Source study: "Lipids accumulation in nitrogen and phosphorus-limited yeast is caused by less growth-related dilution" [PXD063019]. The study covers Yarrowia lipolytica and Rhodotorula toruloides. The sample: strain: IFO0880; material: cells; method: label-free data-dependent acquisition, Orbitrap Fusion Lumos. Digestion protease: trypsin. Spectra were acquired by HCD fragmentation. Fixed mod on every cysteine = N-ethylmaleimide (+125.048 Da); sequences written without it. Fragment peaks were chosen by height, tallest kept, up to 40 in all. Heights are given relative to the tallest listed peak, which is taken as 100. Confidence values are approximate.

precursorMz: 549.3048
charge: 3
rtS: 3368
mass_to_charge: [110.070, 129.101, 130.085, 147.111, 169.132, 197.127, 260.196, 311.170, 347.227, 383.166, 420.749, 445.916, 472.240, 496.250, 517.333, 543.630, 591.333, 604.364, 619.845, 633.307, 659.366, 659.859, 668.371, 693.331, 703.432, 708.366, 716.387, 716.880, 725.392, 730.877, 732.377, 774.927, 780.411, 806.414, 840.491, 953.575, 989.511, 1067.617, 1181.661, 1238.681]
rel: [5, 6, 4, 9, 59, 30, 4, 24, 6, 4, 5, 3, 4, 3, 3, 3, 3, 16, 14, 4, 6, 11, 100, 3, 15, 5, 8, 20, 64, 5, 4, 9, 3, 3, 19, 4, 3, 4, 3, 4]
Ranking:
1) PVNPGNNLHVSGLSLK (99%)
Error: -1.3 ppm | Cleavages seen: 14 of 15 | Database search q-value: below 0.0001 | Neutral mass: 1644.893 Da | Cleavage: one end was not made by the enzyme | Stretches of unproven order: G12-L13
Matched peaks:
- 110.070: imm(H)
- 129.101: y1-H2O
- 130.085: y1-NH3
- 147.111: y1
- 169.132: a2
- 197.127: b2
- 260.196: y2
- 311.170: b3
- 347.227: y3
- 383.166: internal NPGN
- 420.749: y8++
- 445.916: y13+++
- 472.240: b9++
- 496.250: internal PGNNL
- 517.333: y5
- 543.630: parent-NH3+++
- 591.333: y11++
- 604.364: y6
- 619.845: y12++
- 633.307: internal PGNNLH
- 659.366: y13-H2O++
- 659.859: y13-NH3++
- 668.371: y13++
- 693.331: b7
- 703.432: y7
- 716.387: y14-H2O++
- 716.880: y14-NH3++
- 725.392: y14++
- 774.927: y15++
- 806.414: b8
- 840.491: y8
- 953.575: y9
- 1067.617: y10
- 1181.661: y11
- 1238.681: y12